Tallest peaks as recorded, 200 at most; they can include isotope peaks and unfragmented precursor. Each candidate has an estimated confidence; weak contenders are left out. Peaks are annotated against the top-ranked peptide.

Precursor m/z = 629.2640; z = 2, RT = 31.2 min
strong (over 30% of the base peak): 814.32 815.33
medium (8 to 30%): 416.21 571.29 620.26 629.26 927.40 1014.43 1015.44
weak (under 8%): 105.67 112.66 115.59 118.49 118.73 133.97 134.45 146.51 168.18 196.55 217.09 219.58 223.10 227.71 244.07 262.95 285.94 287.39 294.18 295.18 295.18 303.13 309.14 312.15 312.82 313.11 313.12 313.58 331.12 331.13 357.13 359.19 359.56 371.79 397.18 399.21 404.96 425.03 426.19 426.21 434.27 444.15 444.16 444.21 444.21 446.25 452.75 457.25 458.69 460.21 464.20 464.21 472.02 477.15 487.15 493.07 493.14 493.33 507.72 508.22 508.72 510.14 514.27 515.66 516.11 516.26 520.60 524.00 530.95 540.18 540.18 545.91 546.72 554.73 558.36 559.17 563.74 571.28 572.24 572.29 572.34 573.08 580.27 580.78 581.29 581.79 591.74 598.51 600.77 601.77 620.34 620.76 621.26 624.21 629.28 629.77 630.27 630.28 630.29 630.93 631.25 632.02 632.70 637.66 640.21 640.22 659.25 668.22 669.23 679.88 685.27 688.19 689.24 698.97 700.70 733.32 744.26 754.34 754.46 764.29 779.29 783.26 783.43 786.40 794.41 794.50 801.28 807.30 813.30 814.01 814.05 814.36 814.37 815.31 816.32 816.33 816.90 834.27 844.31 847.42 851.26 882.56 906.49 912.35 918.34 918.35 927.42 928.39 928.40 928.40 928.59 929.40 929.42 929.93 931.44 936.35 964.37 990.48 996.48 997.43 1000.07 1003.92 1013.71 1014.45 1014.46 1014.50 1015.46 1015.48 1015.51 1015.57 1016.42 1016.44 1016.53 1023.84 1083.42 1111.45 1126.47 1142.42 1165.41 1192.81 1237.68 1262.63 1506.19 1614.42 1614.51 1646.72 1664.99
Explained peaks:
m/z 294.18: y_2
m/z 295.18: y_2 iso1
m/z 303.13: a_4
m/z 313.11: b_4-H2O
m/z 331.13: b_4
m/z 416.21: a_5
m/z 426.19: b_5-H2O
m/z 444.15: int SIY[Phospho]
m/z 444.21: b_5
m/z 457.25: y_3
m/z 464.21: y_7^2
m/z 507.72: y_8^2
m/z 508.22: y_8^2 iso1
m/z 514.27: y_4
m/z 563.74: y_9-NH3^2
m/z 571.29: y_5
m/z 572.24: y_9^2
m/z 572.29: y_5 iso1
m/z 580.27: parent-H3PO4^2
m/z 591.74: y_10-H2O^2
m/z 620.26: parent-H2O^2
m/z 620.76: parent-H2O^2 iso1
m/z 621.26: parent-H2O^2 iso2
m/z 629.26: parent^2
m/z 629.77: parent^2 iso1
m/z 630.27: parent^2 iso2
m/z 669.23: b_6-H2O
m/z 744.26: b_7
m/z 783.26: b_8-H2O
m/z 801.28: b_8
m/z 814.32: y_6
m/z 927.40: y_7
m/z 928.40: y_7 iso1
m/z 929.40: y_7 iso2
m/z 1014.43: y_8
m/z 1126.47: y_9-NH3
Sequence: GGESIY[Phospho]GGYFK, almost certain
Mods: phosphorylation on Y6
Calculated mass: 1256.5115 Da
Matched intensity: 47%
Bonds covered: 8 of 10
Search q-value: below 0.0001

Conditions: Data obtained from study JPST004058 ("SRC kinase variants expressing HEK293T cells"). The sample material stems from Homo sapiens. Digest: trypsin.